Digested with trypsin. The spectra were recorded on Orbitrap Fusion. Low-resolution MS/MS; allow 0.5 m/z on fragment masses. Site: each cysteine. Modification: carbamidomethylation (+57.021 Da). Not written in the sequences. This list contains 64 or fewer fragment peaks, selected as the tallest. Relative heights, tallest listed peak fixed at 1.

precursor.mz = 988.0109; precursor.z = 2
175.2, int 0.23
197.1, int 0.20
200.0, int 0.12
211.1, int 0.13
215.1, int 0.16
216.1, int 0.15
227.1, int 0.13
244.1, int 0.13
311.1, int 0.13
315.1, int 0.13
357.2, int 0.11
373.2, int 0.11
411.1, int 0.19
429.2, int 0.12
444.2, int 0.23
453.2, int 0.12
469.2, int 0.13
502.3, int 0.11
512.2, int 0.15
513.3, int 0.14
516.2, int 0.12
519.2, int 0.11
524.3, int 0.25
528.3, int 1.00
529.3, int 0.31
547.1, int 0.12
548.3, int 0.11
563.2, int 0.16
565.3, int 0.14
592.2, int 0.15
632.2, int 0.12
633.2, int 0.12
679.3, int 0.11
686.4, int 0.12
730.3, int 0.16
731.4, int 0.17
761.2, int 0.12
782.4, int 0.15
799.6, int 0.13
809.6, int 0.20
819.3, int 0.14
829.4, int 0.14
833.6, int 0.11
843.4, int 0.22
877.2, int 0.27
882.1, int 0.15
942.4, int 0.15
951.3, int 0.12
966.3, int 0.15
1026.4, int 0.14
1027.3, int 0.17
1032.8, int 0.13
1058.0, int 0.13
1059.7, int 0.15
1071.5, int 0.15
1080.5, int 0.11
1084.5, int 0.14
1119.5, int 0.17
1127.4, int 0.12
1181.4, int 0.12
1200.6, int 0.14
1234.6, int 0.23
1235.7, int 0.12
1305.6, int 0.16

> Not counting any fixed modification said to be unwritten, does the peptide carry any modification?
The answer is no.

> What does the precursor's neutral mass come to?
Applying (m/z − 1.00728) × 2 yields 1974.007 Da.

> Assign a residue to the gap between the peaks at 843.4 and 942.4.
For a gap of 99.0, the match is valine (V), with residue mass 99.1.

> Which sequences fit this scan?
  IISINEAYEVLSDPQQR [almost certain]

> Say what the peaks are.
y1 = 175.2, b2 = 227.1, b5-NH3 = 524.3, y4 = 528.3, y4 M+1 = 529.3, y6 = 730.3, y7 = 843.4, y8 = 942.4, y9 = 1071.5, y10 = 1234.6, y10 M+1 = 1235.7, y11 = 1305.6

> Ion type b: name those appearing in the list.
b2.

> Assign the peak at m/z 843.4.
Assignment for m/z 843.4: y7, i.e. the last 7 residues (LSDPQQR), charge 1+.

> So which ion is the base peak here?
m/z 528.3 corresponds to y4, i.e. the last 4 residues (PQQR), charge 1+.